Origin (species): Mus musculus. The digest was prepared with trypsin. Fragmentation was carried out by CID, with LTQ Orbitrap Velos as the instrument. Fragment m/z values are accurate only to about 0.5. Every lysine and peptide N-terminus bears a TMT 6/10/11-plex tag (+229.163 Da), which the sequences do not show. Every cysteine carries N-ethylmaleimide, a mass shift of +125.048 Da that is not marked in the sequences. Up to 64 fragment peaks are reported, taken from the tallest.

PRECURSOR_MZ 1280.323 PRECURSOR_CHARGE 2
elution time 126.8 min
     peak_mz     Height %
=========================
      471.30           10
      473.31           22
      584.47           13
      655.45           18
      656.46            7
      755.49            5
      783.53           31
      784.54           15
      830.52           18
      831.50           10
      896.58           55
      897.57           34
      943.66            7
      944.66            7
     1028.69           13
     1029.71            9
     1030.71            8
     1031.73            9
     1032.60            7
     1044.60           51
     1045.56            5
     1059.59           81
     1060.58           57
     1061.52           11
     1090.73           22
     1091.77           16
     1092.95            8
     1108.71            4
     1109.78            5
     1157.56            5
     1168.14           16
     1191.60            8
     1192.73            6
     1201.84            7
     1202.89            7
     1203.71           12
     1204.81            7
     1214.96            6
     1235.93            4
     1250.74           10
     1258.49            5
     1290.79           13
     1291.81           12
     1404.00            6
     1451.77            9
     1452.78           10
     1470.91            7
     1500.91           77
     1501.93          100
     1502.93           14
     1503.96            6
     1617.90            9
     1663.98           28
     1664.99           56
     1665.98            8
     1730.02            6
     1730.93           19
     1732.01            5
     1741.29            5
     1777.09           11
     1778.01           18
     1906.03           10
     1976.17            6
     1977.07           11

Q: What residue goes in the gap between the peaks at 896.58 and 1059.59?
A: Gap of 163.01 observed, consistent with residue mass 163.06 for tyrosine (Y).

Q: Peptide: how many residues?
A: It contains 16 residues.

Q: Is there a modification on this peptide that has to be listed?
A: None.

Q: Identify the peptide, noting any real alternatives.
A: LQIAQLYPISIFIKPK
P(correct): 0.99
Next best: none close

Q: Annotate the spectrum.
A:
- y2, 473.31
- y3, 830.52
- y4, 943.66
- y5, 1090.73
- y6, 1203.71
- y7, 1290.79
- y8, 1404.00
- y9, 1500.91
- y10, 1663.98
- y11, 1777.09
- y13, 1976.17
- b2, 471.30
- b3, 584.47
- b4, 655.45
- b5, 783.53
- b6, 896.58
- b7, 1059.59
- b13, 1730.02
- b11-H2O, 1451.77
- b11-NH3, 1452.78
- a5, 755.49
- a7, 1031.73
- b4 isotope, 656.46
- b5 isotope, 784.54
- y3 isotope, 831.50
- b6 isotope, 897.57
- b7 isotope, 1060.58
- y5 isotope, 1091.77
- y6 isotope, 1204.81
- y7 isotope, 1291.81

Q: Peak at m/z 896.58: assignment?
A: The annotation at m/z 896.58 is b6, which stands for the first 6 residues (LQIAQL), charge 1+.

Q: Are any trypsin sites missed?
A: Zero.

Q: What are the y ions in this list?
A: y2, y3, y4, y5, y6, y7, y8, y9, y10, y11 and y13.

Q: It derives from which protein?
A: Disks large homolog 1 (Dlg1, Q811D0), residues 819 to 834.